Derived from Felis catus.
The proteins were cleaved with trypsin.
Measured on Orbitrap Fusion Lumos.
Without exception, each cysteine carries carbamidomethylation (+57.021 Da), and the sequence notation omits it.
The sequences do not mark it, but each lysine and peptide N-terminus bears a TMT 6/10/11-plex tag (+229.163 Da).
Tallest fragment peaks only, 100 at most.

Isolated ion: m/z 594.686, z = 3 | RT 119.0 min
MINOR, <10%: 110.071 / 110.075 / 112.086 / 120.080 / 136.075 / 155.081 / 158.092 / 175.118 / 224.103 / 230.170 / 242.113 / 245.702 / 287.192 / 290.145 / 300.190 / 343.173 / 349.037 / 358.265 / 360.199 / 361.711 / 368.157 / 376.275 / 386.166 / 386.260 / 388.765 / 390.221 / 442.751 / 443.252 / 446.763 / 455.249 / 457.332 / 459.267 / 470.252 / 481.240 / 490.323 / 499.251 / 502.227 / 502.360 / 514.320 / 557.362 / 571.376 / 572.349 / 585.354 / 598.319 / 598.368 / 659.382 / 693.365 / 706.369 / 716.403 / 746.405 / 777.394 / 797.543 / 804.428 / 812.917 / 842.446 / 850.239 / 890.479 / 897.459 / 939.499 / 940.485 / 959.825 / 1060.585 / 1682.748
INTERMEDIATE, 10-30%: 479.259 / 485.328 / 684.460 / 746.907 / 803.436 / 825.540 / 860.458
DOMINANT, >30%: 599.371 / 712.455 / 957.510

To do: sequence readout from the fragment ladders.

With m/z 594.686 and charge 3+, the precursor has a neutral mass of 1781.036 Da.

y ladder as read from the C-terminus, with water plus a proton (19.018) as the base:
y1 175.118: +156.100 = R
y3 360.199: +185.081 = a gap that may be A + N, or G + Q (this step gives no order)
y4 459.267: +99.068 = V
y5 572.349: +113.082 = L/I
y6 659.382: +87.033 = S
y7 716.403: +57.021 = G
y8 803.436: +87.033 = S
y9 860.458: +57.022 = G
y10 957.510: +97.052 = P
What remains between the final y ion and the whole peptide (MH+)? 824.53 = an unassigned stretch

Reading the b ions from the N-terminus, with a proton (1.007) as the start:
b1 287.192: +286.185 = G with the terminal +229.16
b2 386.260: +99.068 = V
b3 485.328: +99.068 = V
b4 599.371: +114.043 = N
b5 712.455: +113.084 = L/I
b6 825.540: +113.085 = L/I

Result: GVVNLLPGSGSLV[gap 185.081]R, incomplete where a mass is shown. Leu and Ile weigh the same, so both are written L.

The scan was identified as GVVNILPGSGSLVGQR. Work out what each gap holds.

GQ accounts for the 185.081 gap (calc. 185.080).
Its calculated mass is 1781.036 Da, and the precursor gives 1781.036.

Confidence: 0.99
Peak annotations:
- 112.086: R-NH3 immonium
- 155.081: internal PG
- 158.092: y1-NH3
- 175.118: y1
- 224.103: internal PGS-H2O
- 230.170: intact tag
- 242.113: internal PGS
- 287.192: b1
- 300.190: internal SLV
- 343.173: y3-NH3
- 358.265: a2
- 360.199: y3
- 386.166: internal PGSGS
- 386.260: b2
- 457.332: a3
- 459.267: y4
- 470.252: y10-H2O++
- 479.259: y10++
- 485.328: b3
- 499.251: internal PGSGSL
- 571.376: a4
- 572.349: y5
- 599.371: b4
- 659.382: y6
- 684.460: a5
- 712.455: b5
- 716.403: y7
- 797.543: a6
- 803.436: y8
- 825.540: b6
- 842.446: y9-H2O
- 860.458: y9
- 939.499: y10-H2O
- 940.485: y10-NH3
- 957.510: y10